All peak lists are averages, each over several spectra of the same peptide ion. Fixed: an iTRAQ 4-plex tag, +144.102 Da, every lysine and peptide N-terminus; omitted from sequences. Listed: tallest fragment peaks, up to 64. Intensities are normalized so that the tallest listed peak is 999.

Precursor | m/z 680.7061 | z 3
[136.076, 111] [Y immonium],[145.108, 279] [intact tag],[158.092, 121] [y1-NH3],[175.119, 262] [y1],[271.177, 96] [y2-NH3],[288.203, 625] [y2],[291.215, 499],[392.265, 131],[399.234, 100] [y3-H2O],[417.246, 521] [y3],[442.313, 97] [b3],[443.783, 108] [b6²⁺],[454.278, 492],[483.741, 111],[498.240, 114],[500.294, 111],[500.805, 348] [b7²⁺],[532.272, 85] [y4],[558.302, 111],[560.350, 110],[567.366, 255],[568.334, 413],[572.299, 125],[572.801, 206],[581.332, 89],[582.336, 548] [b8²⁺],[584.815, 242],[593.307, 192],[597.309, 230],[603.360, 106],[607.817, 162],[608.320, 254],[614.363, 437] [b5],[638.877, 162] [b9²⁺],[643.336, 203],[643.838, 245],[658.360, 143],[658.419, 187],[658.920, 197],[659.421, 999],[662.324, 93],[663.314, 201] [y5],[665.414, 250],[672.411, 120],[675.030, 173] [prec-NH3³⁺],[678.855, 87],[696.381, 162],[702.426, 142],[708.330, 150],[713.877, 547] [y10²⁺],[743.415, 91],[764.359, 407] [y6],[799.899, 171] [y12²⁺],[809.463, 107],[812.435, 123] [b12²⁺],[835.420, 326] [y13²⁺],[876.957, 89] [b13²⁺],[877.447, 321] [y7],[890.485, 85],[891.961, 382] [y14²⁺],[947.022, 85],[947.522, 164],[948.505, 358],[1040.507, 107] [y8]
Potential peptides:
#1 ILAGDKNYITMDELR 0.99
PTMs: only the fixed ones; Formula: C84[13C]6H150N22[15N]2O27S; Explained intensity: 46%

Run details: The sample was prepared from Plasmodium falciparum. These are HCD spectra.